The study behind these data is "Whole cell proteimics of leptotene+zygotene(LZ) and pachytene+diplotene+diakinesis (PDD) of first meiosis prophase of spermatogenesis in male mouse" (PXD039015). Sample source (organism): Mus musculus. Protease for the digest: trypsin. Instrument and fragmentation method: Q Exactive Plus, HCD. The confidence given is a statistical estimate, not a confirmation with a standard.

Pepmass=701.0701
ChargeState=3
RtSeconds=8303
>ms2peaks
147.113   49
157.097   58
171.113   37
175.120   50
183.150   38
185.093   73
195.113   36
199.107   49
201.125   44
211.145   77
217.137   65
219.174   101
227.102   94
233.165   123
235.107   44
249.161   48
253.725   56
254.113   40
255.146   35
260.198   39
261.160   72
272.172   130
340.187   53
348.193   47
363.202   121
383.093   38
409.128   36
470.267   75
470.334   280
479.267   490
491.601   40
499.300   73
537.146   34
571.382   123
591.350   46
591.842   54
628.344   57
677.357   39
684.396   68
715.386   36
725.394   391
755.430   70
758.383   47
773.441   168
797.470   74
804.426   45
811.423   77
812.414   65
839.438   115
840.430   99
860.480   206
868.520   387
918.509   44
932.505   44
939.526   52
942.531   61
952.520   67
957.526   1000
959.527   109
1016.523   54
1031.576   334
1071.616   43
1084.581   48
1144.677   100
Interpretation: VKLDDLLAYLPSSDTPLLK
Assignment confidence: 99%
Elemental formula: C97H161N21O30 | Monoisotopic mass: 2100.1718 Da | Explained intensity: 58% | Bonds covered: 11 of 18 | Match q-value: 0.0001
What each peak is: y1 = 147.113, y2 = 260.198, y4 = 470.334, y5 = 571.382, y7 = 773.441, y8 = 860.480, y9 = 957.526, y9²⁺ = 479.267, b6 = 684.396, b7 = 797.470, b8 = 868.520, b9 = 1031.576, b10 = 1144.677, y7-H2O = 755.430, y9-H2O = 939.526, y9-H2O²⁺ = 470.267, b2-NH3 = 211.145, internal-PS-CO = 157.097, internal-TP-CO = 171.113, internal-PS = 185.093, internal-TP = 199.107, internal-AY = 235.107, internal-LAY = 348.193